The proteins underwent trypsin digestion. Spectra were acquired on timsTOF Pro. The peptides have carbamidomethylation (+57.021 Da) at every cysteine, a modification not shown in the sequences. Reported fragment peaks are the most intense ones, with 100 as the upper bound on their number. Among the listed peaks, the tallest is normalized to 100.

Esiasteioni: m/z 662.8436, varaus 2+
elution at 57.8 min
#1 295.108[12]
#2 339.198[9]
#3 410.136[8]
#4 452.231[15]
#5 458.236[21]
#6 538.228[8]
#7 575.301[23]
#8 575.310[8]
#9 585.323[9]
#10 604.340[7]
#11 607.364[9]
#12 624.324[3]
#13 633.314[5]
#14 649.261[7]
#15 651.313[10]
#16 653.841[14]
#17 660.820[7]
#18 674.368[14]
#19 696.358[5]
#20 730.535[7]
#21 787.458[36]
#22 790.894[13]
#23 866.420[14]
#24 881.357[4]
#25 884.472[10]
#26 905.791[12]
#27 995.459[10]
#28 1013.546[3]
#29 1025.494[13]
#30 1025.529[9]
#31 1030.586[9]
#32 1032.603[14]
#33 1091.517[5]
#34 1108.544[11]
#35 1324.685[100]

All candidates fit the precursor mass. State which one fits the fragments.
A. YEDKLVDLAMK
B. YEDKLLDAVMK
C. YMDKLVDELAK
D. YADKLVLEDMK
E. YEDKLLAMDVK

C, sequence YMDKLVDELAK.

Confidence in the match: almost certain, 99%
Annotated peaks: y7+ 787.46, y5+ 575.30, y6+ 674.37, p-H2O++ 653.84, b2+ 295.11, b5+ 651.31, y9+ 1030.59, b4+ 538.23, b3+ 410.14, b5-H2O+ 633.31, y9-NH3+ 1013.55